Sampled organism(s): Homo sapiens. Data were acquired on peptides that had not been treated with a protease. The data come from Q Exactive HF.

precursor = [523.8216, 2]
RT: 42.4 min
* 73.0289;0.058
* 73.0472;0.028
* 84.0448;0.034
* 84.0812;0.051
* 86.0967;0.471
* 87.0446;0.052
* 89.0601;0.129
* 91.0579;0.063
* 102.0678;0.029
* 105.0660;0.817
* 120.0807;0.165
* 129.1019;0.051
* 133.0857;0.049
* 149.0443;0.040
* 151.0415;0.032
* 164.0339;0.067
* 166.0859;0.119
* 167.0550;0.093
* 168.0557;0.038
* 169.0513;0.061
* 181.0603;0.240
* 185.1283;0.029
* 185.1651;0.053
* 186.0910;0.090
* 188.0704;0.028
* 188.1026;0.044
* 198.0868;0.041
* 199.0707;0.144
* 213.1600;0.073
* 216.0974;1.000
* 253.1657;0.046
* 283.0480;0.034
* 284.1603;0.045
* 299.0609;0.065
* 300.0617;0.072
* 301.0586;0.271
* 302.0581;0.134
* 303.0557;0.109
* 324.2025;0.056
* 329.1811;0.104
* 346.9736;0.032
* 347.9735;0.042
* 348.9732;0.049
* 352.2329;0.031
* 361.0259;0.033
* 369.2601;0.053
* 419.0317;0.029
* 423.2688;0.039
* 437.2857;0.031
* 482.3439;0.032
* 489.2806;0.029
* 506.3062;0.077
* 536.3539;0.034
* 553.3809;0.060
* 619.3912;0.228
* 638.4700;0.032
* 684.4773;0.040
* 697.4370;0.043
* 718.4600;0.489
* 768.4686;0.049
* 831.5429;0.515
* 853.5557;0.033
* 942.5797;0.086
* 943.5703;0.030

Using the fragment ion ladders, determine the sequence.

The precursor is at m/z 523.8216, its charge is 2+, and its neutral mass is 1045.629 Da.

We read the y series from the C-terminus, starting from water plus a proton (19.018):
y1 166.0859: +147.0681 = F
y ion 506.3062: +340.2203 = residues not identified by this step
y ion 619.3912: +113.0850 = L/I
y ion 718.4600: +99.0688 = V
y ion 831.5429: +113.0829 = L/I
From the end of the y ladder to the whole peptide (MH+): 215.09 = tentatively N + T, or Q + S, order unknown

With a proton (1.007) as the starting point, the b ladder from the N-terminus reads:
b2 216.0974: +215.0901 = tentatively N + T, or Q + S, order unknown
b3 329.1811: +113.0837 = L/I
b ion 697.4370: +368.2559 = residues not identified by this step
b ion 768.4686: +71.0316 = A
(MH+ - H2O) less the final b ion: 260.16 = tentatively F + L/I, order unknown

The complement of y 506.3062 lies 156.10 from b 697.4370: R
The complement of y 166.0859 lies 113.09 from b 768.4686: L/I

That gives [215.0901 Da]LVLRALF; these steps do not settle the rest. L is written for L/I.

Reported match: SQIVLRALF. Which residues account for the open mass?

- SQ: calculated 215.091, observed 215.0901
Whole peptide: calculated 1045.628 Da, measured 1045.629.

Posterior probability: 0.99
Ions assigned:
immonium Q-17	84.0448
immonium L/I	86.0967
immonium F	120.0807
y(1)	166.0859
int(AL)	185.1283
int(IV-28)	185.1651
a(2)	188.1026
b(2)-18	198.0868
b(2)-17	199.0707
int(IV)	213.1600
b(2)	216.0974
b(3)	329.1811
int(VLR)	369.2601
int(IVLR)	482.3439
y(4)-17	489.2806
y(4)	506.3062
y(5)	619.3912
b(6)	697.4370
y(6)	718.4600
b(7)	768.4686
y(7)	831.5429
y(8)-17	942.5797